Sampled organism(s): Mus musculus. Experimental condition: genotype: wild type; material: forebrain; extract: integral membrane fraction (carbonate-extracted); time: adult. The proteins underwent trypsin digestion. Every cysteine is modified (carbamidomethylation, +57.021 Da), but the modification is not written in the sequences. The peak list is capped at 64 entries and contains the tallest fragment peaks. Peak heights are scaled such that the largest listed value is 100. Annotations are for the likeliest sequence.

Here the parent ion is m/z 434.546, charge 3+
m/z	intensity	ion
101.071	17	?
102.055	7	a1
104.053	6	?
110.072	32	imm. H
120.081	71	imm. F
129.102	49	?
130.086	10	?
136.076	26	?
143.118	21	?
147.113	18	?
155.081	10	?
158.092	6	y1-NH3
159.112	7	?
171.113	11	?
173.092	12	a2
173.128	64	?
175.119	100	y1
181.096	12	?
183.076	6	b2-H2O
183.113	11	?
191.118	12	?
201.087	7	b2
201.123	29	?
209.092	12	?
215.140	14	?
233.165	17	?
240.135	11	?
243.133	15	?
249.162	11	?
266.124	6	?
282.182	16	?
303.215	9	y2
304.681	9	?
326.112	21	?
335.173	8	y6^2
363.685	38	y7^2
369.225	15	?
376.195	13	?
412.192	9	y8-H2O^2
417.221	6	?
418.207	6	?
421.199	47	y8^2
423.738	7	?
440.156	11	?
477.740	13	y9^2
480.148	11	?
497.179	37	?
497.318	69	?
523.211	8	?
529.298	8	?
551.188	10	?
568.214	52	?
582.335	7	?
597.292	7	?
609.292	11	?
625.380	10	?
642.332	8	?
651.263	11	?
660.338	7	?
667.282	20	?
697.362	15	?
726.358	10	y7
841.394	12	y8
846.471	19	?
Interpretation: EAFLN(+0.98)GGDGHKR
Reliability: near certain
Runners-up: none
Modified residues: deamidation on N5
Formula: C55H84N18O19
Protein: Cell adhesion molecule 4 (Cadm4, Q8R464)
Protein positions: 371-382
Residues the ladder does not order: E1-A2, G7-H10